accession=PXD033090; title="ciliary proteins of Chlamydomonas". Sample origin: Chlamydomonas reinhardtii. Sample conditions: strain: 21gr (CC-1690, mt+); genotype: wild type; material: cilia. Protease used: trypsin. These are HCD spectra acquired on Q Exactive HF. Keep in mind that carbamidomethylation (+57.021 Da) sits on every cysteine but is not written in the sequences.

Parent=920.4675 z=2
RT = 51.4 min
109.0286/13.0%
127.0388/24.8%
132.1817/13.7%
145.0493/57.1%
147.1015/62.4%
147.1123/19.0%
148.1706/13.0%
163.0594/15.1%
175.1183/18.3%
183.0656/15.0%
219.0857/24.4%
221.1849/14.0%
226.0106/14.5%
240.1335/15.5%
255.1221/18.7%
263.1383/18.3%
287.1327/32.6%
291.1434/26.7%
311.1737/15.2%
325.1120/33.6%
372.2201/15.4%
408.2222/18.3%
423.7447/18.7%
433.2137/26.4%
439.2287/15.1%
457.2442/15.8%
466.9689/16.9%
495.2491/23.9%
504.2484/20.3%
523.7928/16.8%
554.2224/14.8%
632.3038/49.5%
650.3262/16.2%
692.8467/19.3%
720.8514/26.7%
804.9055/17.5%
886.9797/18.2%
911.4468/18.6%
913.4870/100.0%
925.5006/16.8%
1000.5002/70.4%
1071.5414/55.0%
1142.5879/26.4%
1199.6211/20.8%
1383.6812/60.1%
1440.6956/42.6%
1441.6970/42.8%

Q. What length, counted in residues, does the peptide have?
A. Peptide length = 23 residues.

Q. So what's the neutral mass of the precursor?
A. From (m/z − 1.00728) × 2 we get 1838.920 Da.

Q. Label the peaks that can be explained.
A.
y1	175.1183
y5	433.2137
y6	504.2484
y8	632.3038
y11	913.4870
y12	1000.5002
y13	1071.5414
y14	1142.5879
y15	1199.6211
y17	1383.6812
y18	1440.6956
y18(2+)	720.8514
b6	457.2442
b3-H2O	240.1335
b4-H2O	311.1737
b6-H2O	439.2287
prec-H2O(2+)	911.4468
int. GSAA	287.1327
y18 isotope	1441.6970

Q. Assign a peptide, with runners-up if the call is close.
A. LGSAAGPSGAASPALGAAGGGSR, 99%

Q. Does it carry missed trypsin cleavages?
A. The peptide contains none.

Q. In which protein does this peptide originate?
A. C-type lectin domain-containing protein (CHLRE_06g309951v5, A0A2K3DRP3), residues 7796 to 7818.

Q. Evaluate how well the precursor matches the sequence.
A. Calculation gives m/z 920.4690, hence an error of -1.7 ppm.

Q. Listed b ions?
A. b6.